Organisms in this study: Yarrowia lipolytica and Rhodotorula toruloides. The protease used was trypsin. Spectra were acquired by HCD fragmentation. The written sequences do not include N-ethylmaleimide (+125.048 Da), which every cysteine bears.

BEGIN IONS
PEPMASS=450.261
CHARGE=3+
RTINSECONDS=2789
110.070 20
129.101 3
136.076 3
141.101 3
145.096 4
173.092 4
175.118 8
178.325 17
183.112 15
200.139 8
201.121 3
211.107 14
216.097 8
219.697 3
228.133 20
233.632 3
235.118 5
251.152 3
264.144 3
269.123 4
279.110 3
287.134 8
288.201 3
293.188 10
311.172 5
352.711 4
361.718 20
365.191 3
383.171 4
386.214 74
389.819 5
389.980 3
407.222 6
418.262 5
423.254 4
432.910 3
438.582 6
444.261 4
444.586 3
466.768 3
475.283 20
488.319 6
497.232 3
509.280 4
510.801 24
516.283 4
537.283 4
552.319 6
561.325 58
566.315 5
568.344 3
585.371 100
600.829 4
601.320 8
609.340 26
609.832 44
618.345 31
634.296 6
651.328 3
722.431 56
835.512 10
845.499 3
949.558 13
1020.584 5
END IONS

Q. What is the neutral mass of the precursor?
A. The expression (m/z − 1.00728) × 3 evaluates to 1347.761 Da.

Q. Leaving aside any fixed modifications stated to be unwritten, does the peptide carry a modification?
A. No, none.

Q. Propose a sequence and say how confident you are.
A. LNTANIHPSILR
How sure: 99%

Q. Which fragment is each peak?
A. {"H immonium": 110.070, "internal-TA-CO": 145.096, "internal-TA": 173.092, "y1": 175.118, "internal-SI-H2O": 183.112, "a2": 200.139, "internal-SI": 201.121, "b2-NH3": 211.107, "internal-NT": 216.097, "b2": 228.133, "internal-HP": 235.118, "internal-IH": 251.152, "internal-NTA-H2O": 269.123, "internal-NTA": 287.134, "y2": 288.201, "y5++": 293.188, "b3-H2O": 311.172, "y6-H2O++": 352.711, "y6++": 361.718, "internal-NIH": 365.191, "y7++": 418.262, "precursor-H2O+++": 444.261, "precursor-NH3+++": 444.586, "y8-NH3++": 466.768, "y8++": 475.283, "y4": 488.319, "b5-NH3": 497.232, "y9++": 510.801, "y10-H2O++": 552.319, "y10++": 561.325, "y5-NH3": 568.344, "y5": 585.371, "b6-H2O": 609.340, "y11-NH3++": 609.832, "y11++": 618.345, "y6": 722.431, "y7": 835.512, "y8": 949.558, "y9": 1020.584}

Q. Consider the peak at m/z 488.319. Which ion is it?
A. Peak at m/z 488.319, assigned y4: the last 4 residues (SILR), charge 1+.

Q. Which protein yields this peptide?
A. Translation initiation factor eIF2B subunit delta (Rt10032_c02g0734, A0A511K8P9, Rhodotorula toruloides), residues 171 to 182; number of other genes with the same peptide: 3.

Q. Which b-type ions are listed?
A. b2.

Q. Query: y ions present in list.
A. y1, y2, y4, y5, y6, y7, y8, y9, y10 and y11.